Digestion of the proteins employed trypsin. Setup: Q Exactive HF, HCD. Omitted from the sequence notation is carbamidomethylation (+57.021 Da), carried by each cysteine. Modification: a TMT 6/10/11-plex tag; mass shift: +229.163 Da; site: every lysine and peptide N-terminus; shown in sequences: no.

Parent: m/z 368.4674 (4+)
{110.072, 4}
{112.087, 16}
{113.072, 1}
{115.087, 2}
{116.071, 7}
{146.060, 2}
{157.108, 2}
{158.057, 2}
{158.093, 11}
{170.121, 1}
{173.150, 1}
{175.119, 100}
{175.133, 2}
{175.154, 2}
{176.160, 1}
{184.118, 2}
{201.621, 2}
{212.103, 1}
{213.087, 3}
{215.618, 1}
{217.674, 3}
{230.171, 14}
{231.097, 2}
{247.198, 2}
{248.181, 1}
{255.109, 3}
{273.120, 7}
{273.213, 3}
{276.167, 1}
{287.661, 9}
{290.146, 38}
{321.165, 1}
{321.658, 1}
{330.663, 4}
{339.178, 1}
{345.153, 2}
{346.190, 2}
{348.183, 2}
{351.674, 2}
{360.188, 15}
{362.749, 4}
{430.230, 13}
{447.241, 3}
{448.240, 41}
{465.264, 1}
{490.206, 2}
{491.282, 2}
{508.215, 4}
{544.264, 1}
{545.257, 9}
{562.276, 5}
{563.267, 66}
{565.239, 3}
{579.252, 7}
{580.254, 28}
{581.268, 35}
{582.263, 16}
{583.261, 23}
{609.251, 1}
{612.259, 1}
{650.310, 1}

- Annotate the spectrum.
  175.12 y1 +R, 276.17 y2 +T, 650.31 y6, 184.12 b1++ +H, 362.75 b2++ +K, 157.11 y1-H2O, 158.09 y1-NH3, 110.07 immonium H, 112.09 immonium R-NH3, 230.17 cleaved tag

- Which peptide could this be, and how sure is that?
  {"HKPGSTETR": "98%"}

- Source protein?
  Lupus La protein homolog (Ssb, P38656), residues 215 to 223; it is shared, with other genes numbering 1.